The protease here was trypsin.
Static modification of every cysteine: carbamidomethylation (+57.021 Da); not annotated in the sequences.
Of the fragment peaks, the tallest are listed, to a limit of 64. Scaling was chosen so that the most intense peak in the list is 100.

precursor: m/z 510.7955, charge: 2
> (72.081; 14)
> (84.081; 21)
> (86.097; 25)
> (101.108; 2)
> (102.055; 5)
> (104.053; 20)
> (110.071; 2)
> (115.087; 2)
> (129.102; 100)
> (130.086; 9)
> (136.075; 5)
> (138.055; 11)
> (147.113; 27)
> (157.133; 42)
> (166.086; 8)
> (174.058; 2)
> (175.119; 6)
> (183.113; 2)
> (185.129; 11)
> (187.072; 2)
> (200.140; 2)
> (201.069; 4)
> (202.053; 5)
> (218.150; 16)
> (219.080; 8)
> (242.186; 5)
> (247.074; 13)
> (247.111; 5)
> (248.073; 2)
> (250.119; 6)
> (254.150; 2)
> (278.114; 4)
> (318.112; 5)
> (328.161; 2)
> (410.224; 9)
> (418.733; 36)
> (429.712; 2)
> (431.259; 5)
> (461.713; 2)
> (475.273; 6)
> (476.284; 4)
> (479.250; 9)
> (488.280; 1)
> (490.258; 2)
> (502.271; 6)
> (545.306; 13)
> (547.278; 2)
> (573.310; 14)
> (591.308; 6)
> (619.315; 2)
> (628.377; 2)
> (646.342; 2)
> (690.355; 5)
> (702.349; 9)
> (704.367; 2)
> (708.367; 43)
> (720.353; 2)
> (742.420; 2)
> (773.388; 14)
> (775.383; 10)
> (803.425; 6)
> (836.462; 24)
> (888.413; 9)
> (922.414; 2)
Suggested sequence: ALKYNGGVAK
Conf.: 0.99
Precursor mass error: +0.1 ppm
Matched intensity: 70%
Cleavages seen: 8 of 9
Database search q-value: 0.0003
Matched peaks: 72.081 (immonium V), 84.081 (immonium K-NH3), 86.097 (immonium L/I), 101.108 (immonium K), 129.102 (y1-H2O+), 130.086 (y1-NH3+), 136.075 (immonium Y), 147.113 (y1+), 157.133 (a2+), 185.129 (b2+), 200.140 (y2-H2O+), 218.150 (y2+), 242.186 (internal-LK), 250.119 (internal-YN-CO), 278.114 (internal-YN), 328.161 (internal-NGGV), 410.224 (y8-NH3++), 418.733 (y8++), 431.259 (y5+), 475.273 (y9++), 476.284 (b4+), 545.306 (y6+), 573.310 (b5-NH3+), 704.367 (b7+), 708.367 (y7+), 803.425 (b8+), 836.462 (y8+)